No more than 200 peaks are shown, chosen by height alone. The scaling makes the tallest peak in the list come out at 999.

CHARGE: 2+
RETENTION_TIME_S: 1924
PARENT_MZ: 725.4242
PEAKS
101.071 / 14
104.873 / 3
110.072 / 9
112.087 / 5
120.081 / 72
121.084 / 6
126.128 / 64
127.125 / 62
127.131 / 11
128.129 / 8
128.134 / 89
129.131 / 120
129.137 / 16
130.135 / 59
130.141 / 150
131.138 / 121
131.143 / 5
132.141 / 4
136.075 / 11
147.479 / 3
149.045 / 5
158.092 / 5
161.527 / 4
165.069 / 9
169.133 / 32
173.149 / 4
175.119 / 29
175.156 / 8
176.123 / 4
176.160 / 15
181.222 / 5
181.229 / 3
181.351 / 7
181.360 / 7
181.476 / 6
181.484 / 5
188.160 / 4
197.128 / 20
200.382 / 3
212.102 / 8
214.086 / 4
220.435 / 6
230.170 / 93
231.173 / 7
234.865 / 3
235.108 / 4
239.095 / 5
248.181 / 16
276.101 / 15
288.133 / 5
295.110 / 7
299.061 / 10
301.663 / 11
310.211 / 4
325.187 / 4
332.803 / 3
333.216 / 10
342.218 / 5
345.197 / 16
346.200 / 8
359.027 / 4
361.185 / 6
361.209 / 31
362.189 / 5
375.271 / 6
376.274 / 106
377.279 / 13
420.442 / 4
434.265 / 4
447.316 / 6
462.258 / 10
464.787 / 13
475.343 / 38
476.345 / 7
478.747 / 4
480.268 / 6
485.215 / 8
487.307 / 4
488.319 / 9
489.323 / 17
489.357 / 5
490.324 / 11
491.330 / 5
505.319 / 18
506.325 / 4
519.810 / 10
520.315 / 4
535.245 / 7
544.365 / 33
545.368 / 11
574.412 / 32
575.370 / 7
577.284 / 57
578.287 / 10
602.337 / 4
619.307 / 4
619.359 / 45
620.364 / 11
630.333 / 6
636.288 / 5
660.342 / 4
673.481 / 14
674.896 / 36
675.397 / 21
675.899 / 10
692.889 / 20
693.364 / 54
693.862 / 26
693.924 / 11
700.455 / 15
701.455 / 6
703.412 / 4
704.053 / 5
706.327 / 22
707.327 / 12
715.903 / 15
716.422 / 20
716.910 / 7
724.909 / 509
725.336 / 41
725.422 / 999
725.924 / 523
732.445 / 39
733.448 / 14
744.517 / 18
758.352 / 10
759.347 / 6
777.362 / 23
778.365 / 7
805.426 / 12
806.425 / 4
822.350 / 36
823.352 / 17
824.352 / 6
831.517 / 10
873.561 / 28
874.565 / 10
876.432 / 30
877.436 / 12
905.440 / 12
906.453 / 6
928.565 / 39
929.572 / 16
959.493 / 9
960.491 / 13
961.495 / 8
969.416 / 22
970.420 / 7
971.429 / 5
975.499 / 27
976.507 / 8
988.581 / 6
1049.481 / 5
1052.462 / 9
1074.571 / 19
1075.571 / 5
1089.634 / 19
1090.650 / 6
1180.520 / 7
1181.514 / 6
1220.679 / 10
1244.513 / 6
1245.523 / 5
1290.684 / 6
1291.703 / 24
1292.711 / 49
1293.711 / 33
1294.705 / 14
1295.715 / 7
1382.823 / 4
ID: [TMT6plex]-MTDEAVVVK[TMT6plex] (prob. 99%)
Chemical formula: C58[13C]8H114N12[15N]2O19S
Calculated mass: 1448.8314 Da
Share of listed intensity explained: 60%
Species: Oceanidesulfovibrio marinus
Precursor neutral mass: 1448.834 Da
Peak annotations: 376.274 [y1], 475.343 [y2], 574.412 [y3], 673.481 [y4], 744.517 [y5], 873.561 [y6], 988.581 [y7], 1089.634 [y8], 361.209 [b1], 462.258 [b2], 577.284 [b3], 706.327 [b4], 777.362 [b5], 876.432 [b6], 975.499 [b7], 1074.571 [b8], 333.216 [a1], 434.265 [a2], 716.422 [precursor-H2O^2+], 725.422 [precursor^2+], 230.170 [intact tag], 126.128 [tag reporter], 127.125 [tag reporter], 127.131 [tag reporter], 128.129 [tag reporter], 128.134 [tag reporter], 129.131 [tag reporter], 129.137 [tag reporter], 130.135 [tag reporter], 130.141 [tag reporter], 131.138 [tag reporter], 131.143 [tag reporter], 132.141 [tag reporter 13C], 231.173 [intact tag 13C], 377.279 [y1 13C], 476.345 [y2 13C], 578.287 [b3 13C], 707.327 [b4 13C], 725.924 [precursor^2+ 13C], 778.365 [b5 13C], 874.565 [y6 13C], 877.436 [b6 13C], 976.507 [b7 13C], 1075.571 [b8 13C]

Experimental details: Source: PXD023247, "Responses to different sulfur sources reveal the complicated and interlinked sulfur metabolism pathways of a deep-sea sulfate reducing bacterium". Sample origin: Oceanidesulfovibrio marinus. Sample details: run type: fraction series; strain: CS1; material: cells. The enzyme used for digestion was trypsin. How were the spectra acquired? On Q Exactive Plus, using HCD.